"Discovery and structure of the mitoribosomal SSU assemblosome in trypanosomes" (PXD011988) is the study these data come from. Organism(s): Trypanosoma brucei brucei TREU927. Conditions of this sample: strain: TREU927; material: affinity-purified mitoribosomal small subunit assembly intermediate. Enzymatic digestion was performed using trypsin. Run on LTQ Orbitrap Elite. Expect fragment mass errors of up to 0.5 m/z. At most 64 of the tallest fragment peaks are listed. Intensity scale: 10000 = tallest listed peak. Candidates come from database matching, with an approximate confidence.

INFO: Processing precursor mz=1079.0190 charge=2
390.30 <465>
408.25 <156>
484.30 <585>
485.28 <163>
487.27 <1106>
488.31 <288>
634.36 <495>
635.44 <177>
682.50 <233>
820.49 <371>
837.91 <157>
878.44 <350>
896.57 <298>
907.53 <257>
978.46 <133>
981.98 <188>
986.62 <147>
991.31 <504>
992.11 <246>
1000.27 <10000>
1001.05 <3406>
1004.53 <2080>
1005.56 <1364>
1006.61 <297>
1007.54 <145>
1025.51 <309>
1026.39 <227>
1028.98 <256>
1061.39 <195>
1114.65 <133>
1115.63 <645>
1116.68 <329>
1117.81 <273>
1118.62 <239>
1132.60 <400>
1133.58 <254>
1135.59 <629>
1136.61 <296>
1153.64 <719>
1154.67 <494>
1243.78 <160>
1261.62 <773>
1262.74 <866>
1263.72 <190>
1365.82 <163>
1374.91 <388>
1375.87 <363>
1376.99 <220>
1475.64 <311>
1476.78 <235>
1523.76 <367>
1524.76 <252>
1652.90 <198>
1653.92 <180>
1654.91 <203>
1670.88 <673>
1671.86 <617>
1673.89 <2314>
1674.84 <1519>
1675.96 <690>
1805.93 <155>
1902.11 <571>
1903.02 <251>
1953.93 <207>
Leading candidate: TGPPMPTTLEQPSGEFPWGK
Probability: 99%
Competing matches: none found
Elemental formula: C98H145N23O30S; Calculated monoisotopic mass: 2156.0248 Da; Intensity explained: 75%; Bond coverage: 13 of 19; Species: Trypanosoma brucei; Residues whose order the peaks leave open: T1-G2, P4-M5, P6-T7, T8-L9, G14-E15, G19-K20
Ion assignments: 390.30 y_3; 487.27 y_4; 634.36 y_5; 820.49 y_7; 907.53 y_8; 1004.53 y_9; 1132.60 y_10; 1261.62 y_11; 1475.64 y_13; 1673.89 y_15; 1902.11 y_17; 1000.27 y_18^2+; 484.30 b_5; 682.50 b_7; 896.57 b_9; 1025.51 b_10; 1153.64 b_11; 1523.76 b_15; 1670.88 b_16; 1953.93 b_18; 1114.65 y_10-H2O; 1115.63 y_10-NH3; 878.44 b_9-H2O; 1135.59 b_11-H2O; 1652.90 b_16-H2O; 485.28 b_5 M+1; 488.31 y_4 M+1; 635.44 y_5 M+1; 1005.56 y_9 M+1; 1026.39 b_10 M+1; 1116.68 y_10-NH3 M+1; 1133.58 y_10 M+1; 1154.67 b_11 M+1; 1476.78 y_13 M+1; 1524.76 b_15 M+1; 1671.86 b_16 M+1; 1674.84 y_15 M+1; 1903.02 y_17 M+1